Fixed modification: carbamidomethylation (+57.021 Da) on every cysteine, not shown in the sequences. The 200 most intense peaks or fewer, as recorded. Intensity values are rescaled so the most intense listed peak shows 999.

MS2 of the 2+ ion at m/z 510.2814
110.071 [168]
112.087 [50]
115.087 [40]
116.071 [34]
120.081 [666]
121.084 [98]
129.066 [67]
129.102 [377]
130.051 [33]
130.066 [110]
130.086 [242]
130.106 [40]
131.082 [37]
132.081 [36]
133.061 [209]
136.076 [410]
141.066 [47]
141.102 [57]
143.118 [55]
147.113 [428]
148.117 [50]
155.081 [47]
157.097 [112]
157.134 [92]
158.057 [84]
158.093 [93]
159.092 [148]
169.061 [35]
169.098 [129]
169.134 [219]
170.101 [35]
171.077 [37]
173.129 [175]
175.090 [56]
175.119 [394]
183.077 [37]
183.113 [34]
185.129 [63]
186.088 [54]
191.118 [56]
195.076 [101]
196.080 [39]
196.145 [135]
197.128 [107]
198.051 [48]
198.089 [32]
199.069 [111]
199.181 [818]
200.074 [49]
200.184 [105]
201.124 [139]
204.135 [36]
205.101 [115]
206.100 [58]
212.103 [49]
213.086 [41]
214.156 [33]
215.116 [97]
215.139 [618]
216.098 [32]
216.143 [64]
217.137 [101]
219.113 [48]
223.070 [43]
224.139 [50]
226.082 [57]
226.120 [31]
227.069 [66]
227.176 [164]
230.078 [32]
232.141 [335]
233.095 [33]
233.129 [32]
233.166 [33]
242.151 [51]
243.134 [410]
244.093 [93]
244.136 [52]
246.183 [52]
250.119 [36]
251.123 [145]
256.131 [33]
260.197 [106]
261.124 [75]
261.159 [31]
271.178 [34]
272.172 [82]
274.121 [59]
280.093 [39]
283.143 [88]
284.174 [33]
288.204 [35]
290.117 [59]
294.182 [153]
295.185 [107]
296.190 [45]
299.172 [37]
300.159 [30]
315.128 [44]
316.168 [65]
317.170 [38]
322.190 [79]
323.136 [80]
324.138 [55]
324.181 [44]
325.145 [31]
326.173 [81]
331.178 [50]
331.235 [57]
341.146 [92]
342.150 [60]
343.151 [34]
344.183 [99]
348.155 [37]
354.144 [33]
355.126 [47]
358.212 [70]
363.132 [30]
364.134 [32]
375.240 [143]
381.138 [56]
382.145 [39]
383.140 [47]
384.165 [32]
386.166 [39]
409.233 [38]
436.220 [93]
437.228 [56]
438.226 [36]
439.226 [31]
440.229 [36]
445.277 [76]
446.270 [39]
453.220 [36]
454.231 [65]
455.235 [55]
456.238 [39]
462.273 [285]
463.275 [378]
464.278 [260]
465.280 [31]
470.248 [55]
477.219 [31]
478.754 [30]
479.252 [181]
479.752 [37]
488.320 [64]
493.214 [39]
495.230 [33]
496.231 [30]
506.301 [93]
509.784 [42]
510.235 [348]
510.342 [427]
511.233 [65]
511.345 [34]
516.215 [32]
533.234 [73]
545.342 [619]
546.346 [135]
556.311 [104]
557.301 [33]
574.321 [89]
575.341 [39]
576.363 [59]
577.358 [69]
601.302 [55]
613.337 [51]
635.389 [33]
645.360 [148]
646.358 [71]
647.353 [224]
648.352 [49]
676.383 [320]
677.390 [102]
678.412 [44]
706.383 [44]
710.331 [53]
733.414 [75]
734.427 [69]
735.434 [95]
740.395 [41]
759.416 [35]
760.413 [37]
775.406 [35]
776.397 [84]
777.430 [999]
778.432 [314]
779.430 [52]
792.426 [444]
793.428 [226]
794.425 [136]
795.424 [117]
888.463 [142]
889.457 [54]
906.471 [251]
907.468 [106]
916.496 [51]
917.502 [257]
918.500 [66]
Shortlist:
1. LETMGISIR (confidence 99%)
Monoisotopic mass: 1018.5481 Da
Cleavages seen: 8 of 8
Organism: Bombyx mori
Observed mass: 1018.548 Da
Residues whose order the peaks leave open: none
Fragment assignments:
mz,ion
112.087,immonium R-17
158.093,y1-17
175.119,y1
215.139,a2
216.143,a2 M+1
243.134,b2
244.136,b2 M+1
271.178,y2-17
288.204,y2
290.117,internal TMG
326.173,b3-18
344.183,b3
358.212,y3-17
375.240,y3
488.320,y4
545.342,y5
546.346,y5 M+1
676.383,y6
677.390,y6 M+1
759.416,y7-18
777.430,y7
778.432,y7 M+1
779.430,y7 M+2
888.463,y8-18
906.471,y8
907.468,y8 M+1
Probable co-eluting peptide: LIFAENAIK (2+, m/z 509.80): y1 147.113, b2 227.176, y2 260.197, y3 331.235, y4 445.277, b5 574.321, y6 645.360, y7 792.426

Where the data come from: Taxonomy: Bombyx mori. Recorded for this sample: material: whole animal; time: egg, freshly laid (white); stage: egg. The peptides come from proteins digested with trypsin. The fragmentation method was HCD, and the measurements were made on Orbitrap Exploris 480.